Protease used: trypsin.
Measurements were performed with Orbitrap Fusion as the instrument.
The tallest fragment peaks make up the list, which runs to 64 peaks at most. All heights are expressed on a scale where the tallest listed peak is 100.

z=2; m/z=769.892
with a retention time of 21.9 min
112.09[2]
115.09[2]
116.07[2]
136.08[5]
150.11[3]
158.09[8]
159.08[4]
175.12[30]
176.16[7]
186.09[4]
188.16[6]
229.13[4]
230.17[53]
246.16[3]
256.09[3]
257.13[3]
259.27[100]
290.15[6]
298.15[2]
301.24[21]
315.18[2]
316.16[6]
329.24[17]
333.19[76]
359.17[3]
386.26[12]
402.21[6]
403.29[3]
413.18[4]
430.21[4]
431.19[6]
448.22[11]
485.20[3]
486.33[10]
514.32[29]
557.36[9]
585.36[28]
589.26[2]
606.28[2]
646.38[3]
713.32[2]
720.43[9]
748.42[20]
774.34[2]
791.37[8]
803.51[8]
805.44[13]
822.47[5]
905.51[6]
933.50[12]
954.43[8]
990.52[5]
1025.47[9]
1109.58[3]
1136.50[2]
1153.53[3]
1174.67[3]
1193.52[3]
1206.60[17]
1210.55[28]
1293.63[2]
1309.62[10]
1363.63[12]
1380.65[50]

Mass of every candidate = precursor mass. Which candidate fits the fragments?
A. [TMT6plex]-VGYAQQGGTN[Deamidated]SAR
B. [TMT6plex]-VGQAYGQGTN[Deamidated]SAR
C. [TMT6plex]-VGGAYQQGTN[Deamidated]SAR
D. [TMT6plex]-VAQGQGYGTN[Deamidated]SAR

B, sequence [TMT6plex]-VGQAYGQGTN[Deamidated]SAR. Ion matches (b and y): 15 for A, 20 for B, 16 for C and 13 for D.

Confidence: 99%
Annotation: y1 (175.12) | y2 (246.16) | y3 (333.19) | y4 (448.22) | y6 (606.28) | y8 (791.37) | y9 (954.43) | y10 (1025.47) | y11 (1153.53) | y12 (1210.55) | b1 (329.24) | b2 (386.26) | b3 (514.32) | b4 (585.36) | b5 (748.42) | b6 (805.44) | b7 (933.50) | b8 (990.52) | b10 (1206.60) | b11 (1293.63) | y1-NH3 (158.09) | y2-NH3 (229.13) | y3-H2O (315.18) | y3-NH3 (316.16) | y4-H2O (430.21) | y4-NH3 (431.19) | y6-NH3 (589.26) | y8-NH3 (774.34) | y11-NH3 (1136.50) | y12-NH3 (1193.52) | a1 (301.24) | a3 (486.33) | a4 (557.36) | a5 (720.43) | a7 (905.51) | int(GT) (159.08) | int(GQ) (186.09) | int(GQA) (257.13) | imm R-NH3 (112.09) | imm Y (136.08) | tag ion (230.17)